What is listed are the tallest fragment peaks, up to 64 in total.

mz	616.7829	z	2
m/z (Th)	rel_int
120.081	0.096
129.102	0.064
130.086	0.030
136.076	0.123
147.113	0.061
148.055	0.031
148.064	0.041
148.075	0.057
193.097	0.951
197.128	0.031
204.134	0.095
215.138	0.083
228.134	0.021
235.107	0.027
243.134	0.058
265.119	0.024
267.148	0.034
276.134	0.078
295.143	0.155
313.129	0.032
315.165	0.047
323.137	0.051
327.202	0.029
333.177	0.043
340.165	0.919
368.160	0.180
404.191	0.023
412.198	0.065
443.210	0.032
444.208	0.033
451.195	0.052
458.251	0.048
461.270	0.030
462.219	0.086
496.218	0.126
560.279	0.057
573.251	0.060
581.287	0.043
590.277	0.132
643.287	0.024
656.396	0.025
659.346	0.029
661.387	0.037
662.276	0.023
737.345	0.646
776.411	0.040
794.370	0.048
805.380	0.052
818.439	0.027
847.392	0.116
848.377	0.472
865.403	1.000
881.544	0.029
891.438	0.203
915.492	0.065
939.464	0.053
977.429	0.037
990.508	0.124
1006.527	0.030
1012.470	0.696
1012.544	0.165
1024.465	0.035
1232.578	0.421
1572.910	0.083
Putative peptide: [Carbamidomethyl]-YFQFQEEGK
Probability: 85%
Modified residues: carbamidomethylation on the N-terminus; Precursor mass error: +0.2 ppm; Bond coverage: 8 of 8; Protein match: Actin-related protein 2/3 complex subunit 2 (Arpc2, Q9CVB6); Location: 128-136; Measured neutral mass: 1231.551 Da
Peak assignments: [(147.113, "y1"), (204.134, "y2"), (333.177, "y3"), (462.219, "y4"), (590.277, "y5"), (737.345, "y6"), (865.403, "y7"), (1012.470, "y8"), (368.160, "b2"), (496.218, "b3"), (643.287, "b4"), (129.102, "y1-18"), (130.086, "y1-17"), (315.165, "y3-18"), (444.208, "y4-18"), (573.251, "y5-17"), (847.392, "y7-18"), (848.377, "y7-17"), (193.097, "a1"), (340.165, "a2"), (276.134, "int FQ"), (404.191, "int QFQ"), (120.081, "imm(F)"), (136.076, "imm(Y)")]

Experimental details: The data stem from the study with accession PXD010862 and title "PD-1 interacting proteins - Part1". The sample is from Mus musculus. Recorded for this sample: material: CD4+ effector T cells; extract: Strep-Tactin affinity purification of PD-1 complexes. Enzyme used for proteolysis: trypsin. Instrument = Orbitrap Fusion Lumos. Note that fragments of known charge are reported as if singly charged.